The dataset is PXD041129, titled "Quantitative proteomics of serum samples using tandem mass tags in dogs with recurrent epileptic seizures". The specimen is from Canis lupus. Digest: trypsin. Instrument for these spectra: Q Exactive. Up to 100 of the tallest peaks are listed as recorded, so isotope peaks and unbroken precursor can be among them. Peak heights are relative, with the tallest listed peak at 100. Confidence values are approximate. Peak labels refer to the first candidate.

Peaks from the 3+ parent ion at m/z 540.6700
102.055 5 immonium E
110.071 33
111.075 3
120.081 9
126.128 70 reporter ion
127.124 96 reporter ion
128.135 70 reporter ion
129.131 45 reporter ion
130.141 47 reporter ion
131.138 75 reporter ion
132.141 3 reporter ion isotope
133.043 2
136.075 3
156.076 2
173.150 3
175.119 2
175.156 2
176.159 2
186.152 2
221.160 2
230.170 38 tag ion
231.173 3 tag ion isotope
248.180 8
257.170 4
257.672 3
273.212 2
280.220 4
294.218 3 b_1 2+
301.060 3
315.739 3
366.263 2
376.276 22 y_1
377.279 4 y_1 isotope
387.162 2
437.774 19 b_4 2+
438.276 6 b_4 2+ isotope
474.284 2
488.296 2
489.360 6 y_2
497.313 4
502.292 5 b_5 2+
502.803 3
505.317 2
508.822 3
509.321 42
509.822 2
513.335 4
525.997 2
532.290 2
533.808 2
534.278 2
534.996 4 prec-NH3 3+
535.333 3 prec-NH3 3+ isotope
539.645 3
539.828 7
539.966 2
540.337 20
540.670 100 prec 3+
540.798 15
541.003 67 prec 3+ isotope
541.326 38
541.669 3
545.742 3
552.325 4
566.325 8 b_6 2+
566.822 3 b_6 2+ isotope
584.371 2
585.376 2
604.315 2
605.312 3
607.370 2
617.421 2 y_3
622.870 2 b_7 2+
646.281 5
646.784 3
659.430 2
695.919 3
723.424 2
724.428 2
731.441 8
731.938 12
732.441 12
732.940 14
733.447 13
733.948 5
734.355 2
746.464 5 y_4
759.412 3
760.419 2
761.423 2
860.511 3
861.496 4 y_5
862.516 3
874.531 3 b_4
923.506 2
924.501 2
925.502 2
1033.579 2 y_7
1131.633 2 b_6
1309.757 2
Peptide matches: {"[TMT6plex]-K[TMT6plex]ATDEQLK[TMT6plex]": "firm"}
Modifications: a TMT 6/10/11-plex tag on the N-terminus, a TMT 6/10/11-plex tag on K1 and a TMT 6/10/11-plex tag on K8; Formula: C63[13C]12H129N14[15N]3O21; Share of listed intensity explained: 65%; Cleavages seen: 6 of 7; Species: Canis lupus; Specificity: one end was not made by the enzyme